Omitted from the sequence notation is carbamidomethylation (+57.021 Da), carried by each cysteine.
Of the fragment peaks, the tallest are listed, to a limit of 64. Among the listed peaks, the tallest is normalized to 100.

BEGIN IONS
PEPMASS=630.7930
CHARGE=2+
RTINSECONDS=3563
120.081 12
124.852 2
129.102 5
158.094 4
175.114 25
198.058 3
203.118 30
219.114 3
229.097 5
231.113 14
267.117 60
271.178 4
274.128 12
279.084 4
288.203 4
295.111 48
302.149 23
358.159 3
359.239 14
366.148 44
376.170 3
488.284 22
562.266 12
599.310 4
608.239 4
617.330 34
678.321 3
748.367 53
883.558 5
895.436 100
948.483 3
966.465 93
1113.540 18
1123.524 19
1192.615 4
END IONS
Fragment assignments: imm(F) 120.081, y1-17 158.094, internal FA 219.114, b2-64 231.113, a2 267.117, y2-17 271.178, y2 288.203, b2 295.111, b3-64 302.149, y3 359.239, b3 366.148, y4 488.284, y5-18 599.310, y5 617.330, y6 748.367, y7 895.436, y8 966.465, y9 1113.540
First choice: M[Oxidation]FAFMEEAIR (confidence 0.99)
Modified residues: oxidation on M1; Cleavages seen: 8 of 9; Protein match: DUF1476 domain-containing protein (BruAb1_0856, Q57DR2); Species: Brucella abortus; Precursor neutral mass: 1259.571 Da; Stretches of unproven order: I9-R10

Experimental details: Organism: Brucella abortus. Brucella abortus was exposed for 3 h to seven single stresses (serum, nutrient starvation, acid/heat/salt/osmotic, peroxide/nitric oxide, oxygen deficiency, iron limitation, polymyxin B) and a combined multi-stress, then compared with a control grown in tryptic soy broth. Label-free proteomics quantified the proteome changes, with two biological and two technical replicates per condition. Recorded for this sample: strain: 104-M; material: cells. Peptides were generated by digestion with trypsin. MS/MS acquired on Q Exactive.